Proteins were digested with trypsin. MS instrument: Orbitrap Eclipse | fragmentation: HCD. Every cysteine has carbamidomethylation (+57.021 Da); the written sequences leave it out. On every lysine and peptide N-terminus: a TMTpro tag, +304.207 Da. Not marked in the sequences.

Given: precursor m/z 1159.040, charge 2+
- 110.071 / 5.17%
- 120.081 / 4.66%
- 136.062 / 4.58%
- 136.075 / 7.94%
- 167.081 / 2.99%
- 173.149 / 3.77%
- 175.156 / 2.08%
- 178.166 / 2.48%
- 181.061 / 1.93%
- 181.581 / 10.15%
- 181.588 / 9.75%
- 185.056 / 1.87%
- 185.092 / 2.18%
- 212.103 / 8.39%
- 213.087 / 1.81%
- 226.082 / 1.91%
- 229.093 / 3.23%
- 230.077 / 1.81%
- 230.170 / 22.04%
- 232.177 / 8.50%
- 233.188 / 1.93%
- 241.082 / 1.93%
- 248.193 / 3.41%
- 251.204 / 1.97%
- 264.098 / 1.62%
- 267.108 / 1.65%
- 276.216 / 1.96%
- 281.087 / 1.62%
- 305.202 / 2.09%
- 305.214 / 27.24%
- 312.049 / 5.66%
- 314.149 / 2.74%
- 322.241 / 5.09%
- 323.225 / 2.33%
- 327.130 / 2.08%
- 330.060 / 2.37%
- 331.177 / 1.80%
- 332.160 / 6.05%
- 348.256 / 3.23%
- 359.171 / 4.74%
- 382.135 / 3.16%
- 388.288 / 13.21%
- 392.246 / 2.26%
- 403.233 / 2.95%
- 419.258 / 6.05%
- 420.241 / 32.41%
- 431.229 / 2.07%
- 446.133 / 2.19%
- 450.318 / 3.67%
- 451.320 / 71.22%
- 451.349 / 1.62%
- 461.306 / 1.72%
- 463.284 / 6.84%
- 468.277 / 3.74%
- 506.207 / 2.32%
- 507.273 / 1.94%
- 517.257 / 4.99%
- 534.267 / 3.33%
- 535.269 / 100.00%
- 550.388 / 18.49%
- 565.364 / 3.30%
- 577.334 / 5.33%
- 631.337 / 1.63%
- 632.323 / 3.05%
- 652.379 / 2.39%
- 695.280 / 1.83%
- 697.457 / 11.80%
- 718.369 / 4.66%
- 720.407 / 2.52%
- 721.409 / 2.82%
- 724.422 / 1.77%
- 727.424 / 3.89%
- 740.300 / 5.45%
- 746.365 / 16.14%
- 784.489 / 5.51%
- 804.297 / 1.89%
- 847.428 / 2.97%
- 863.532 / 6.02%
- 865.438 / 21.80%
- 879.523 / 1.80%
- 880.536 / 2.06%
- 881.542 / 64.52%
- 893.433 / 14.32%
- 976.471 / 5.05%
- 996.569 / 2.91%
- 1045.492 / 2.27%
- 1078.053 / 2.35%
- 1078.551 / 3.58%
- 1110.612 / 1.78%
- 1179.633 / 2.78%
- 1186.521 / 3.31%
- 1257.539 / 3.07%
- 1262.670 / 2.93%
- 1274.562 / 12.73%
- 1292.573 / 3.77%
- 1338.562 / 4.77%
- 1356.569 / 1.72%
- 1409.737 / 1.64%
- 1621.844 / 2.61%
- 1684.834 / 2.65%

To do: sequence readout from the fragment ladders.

The precursor appears at m/z 1159.040 with charge 2+; its neutral mass is 2316.065 Da.

The y ladder begins at 19.018 (water plus a proton) and is read from the C-terminus:
y1 451.320: +432.302 = K(+304.21)
y2 550.388: +99.068 = V
y3 697.457: +147.069 = F
y4 784.489: +87.032 = S
y5 881.542: +97.053 = P
y6 996.569: +115.027 = D
y7 1110.612: +114.043 = N
The last y ion falls 1206.46 short of MH+, which corresponds to a gap of unknown composition

b series | from N-terminus | start H+ (1.007):
b1 420.241: +419.234 = D with the terminal +304.21
b2 535.269: +115.028 = D
b3 632.323: +97.054 = P
b4 746.365: +114.042 = N
b5 893.433: +147.068 = F

Across the two ladders, b 893.433 to the complement of y 1110.612: 314.03 = a gap of unknown composition

Partial sequence: DDPNF[314.03]NDPSFVK.

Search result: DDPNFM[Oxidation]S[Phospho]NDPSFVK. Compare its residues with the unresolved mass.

314.03: M[Oxidation]S[Phospho], 314.034 by calculation
The whole peptide comes to 2316.063 Da, against 2316.065 measured.

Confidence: very high, 99%
Labelled peaks:
- Imm-F, 120.081
- internal PS-H2O, 167.081
- internal PS, 185.092
- internal PN, 212.103
- internal DP, 213.087
- internal ND, 230.077
- tag ion, 305.214
- internal PSF-H2O, 314.149
- internal DPN, 327.130
- internal PSF, 332.160
- internal PNF, 359.171
- a1, 392.246
- b1, 420.241
- internal PSFV, 431.229
- y1, 451.320
- internal PNFM[Oxidation], 506.207
- a2, 507.273
- b2-H2O, 517.257
- b2, 535.269
- y2, 550.388
- b3, 632.323
- y3, 697.457
- a4, 718.369
- b4, 746.365
- y4, 784.489
- y5-H2O, 863.532
- a5, 865.438
- y5, 881.542
- b5, 893.433
- b6-CH4SO, 976.471
- y6, 996.569
- y7, 1110.612
- y8-H3PO4, 1179.633
- b9-H3PO4, 1338.562
- y12-H3PO4, 1684.834